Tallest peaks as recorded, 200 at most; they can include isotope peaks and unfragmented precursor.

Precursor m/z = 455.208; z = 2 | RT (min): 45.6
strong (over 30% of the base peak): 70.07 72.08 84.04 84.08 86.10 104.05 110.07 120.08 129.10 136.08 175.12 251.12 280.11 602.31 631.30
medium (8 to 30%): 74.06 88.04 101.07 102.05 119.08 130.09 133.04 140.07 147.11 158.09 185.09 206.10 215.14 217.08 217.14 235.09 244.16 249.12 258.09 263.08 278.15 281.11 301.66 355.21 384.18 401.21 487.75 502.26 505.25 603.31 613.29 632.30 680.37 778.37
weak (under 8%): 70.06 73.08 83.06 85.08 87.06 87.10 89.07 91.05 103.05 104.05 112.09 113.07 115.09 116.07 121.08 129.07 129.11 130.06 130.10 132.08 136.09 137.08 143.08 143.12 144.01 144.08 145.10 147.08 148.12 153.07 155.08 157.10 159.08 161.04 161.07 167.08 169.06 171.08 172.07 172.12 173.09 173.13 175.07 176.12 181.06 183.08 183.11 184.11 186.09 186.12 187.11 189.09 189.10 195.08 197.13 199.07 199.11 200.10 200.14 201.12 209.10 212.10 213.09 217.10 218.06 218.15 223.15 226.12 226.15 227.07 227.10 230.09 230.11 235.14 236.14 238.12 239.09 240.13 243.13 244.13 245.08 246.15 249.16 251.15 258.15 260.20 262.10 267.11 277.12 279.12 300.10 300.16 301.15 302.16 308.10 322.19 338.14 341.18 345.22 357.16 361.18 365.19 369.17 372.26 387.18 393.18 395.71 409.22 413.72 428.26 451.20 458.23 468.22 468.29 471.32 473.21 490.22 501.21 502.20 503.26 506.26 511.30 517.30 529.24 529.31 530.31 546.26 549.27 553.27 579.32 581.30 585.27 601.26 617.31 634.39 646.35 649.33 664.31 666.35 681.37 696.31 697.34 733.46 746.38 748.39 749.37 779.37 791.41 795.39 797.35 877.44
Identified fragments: 175.12 -> y1 +R, 246.15 -> y2 +A, 345.22 -> y3 +V, 505.25 -> y4 +C(+57.02), 602.31 -> y5 +P, 301.66 -> y5^2, 749.37 -> y6 +F, 308.10 -> b2 +C(+57.02)F, 158.09 -> y1-NH3, 585.27 -> y5-NH3, 133.04 -> a1, 280.11 -> a2, 357.16 -> int. PC(+57.02)V, 70.07 -> imm. P, 72.08 -> imm. V, 112.09 -> imm. R-NH3, 120.08 -> imm. F, 129.11 -> imm. R, 73.08 -> imm. V M+1, 121.08 -> imm. F M+1, 176.12 -> y1 M+1, 281.11 -> a2 M+1, 302.16 -> y5^2 M+1, 506.26 -> y4 M+1, 603.31 -> y5 M+1
Likeliest peptide: C(+57.02)FPC(+57.02)VAR
Chance of being right: 0.80
Next best: MFETPER (0.10)
The fragments do not clearly separate these candidates.
Observed mass: 908.401 Da

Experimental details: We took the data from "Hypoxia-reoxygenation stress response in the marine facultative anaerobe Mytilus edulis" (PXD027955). Source species: Mytilus edulis. Sample details: material: digestive gland mitochondria; extract: phosphoprotein enrichment; treatment: hypoxia-reoxygenation (10 min anoxia, 15 min reoxygenation). Digestion enzyme: trypsin. Instrument = Q Exactive.